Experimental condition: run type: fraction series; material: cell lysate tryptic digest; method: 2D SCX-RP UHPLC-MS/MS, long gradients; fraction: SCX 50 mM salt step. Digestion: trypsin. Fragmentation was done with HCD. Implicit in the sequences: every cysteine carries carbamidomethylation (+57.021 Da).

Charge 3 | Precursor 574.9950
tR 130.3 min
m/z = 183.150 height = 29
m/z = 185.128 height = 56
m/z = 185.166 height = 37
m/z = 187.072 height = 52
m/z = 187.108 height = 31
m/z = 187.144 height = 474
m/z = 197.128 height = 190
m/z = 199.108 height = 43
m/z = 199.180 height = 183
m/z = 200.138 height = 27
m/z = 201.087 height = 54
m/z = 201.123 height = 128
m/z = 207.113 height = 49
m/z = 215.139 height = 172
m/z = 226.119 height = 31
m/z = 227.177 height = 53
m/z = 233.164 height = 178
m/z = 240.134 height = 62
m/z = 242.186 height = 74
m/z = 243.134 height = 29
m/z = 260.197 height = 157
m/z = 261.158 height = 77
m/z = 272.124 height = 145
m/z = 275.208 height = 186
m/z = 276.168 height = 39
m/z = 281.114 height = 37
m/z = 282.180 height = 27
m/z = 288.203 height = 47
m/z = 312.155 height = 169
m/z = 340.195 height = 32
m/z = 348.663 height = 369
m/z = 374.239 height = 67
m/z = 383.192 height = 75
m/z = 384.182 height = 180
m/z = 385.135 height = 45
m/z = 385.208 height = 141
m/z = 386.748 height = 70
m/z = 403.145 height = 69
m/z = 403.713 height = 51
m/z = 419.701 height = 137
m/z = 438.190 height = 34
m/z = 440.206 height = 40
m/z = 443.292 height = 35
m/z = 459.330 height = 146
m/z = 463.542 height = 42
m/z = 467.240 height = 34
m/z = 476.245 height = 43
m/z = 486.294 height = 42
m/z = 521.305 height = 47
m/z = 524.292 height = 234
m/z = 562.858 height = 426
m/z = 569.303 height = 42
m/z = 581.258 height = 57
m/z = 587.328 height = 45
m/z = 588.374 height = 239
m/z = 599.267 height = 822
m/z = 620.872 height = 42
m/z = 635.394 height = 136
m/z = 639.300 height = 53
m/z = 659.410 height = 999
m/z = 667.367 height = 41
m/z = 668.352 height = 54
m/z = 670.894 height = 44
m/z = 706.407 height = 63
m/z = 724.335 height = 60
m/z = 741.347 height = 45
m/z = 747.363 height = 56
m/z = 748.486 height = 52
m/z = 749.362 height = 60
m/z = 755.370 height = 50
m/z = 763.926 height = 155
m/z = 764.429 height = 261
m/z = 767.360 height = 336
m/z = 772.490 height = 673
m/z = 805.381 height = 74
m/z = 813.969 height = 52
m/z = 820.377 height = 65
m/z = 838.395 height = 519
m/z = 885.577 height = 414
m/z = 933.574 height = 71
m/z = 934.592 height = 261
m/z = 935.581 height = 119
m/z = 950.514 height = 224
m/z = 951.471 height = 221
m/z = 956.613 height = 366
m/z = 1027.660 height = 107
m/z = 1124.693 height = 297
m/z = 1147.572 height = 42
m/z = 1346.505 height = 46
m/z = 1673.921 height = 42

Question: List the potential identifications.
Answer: PVDATDPAALIAEALKK 99%

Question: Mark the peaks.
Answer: y2 (275.208) | y4 (459.330) | y5 (588.374) | y6 (659.410) | y7 (772.490) | y7²⁺ (386.748) | y8 (885.577) | y8²⁺ (443.292) | y9 (956.613) | y10 (1027.660) | y11 (1124.693) | y11²⁺ (562.858) | y13²⁺ (670.894) | y14²⁺ (706.407) | y15²⁺ (763.926) | b2 (197.128) | b3 (312.155) | b4 (383.192) | b6 (599.267) | b8 (767.360) | b9 (838.395) | b10 (951.471) | b6-H2O (581.258) | b9-H2O (820.377) | int AL (185.128) | int DA (187.072) | int LI-CO (199.180) | int AE (201.087) | int LI (227.177) | int PAA (240.134) | int LK (242.186) | int AEA (272.124) | int IAEA (385.208) | int DATD (403.145) | y15²⁺ iso1 (764.429)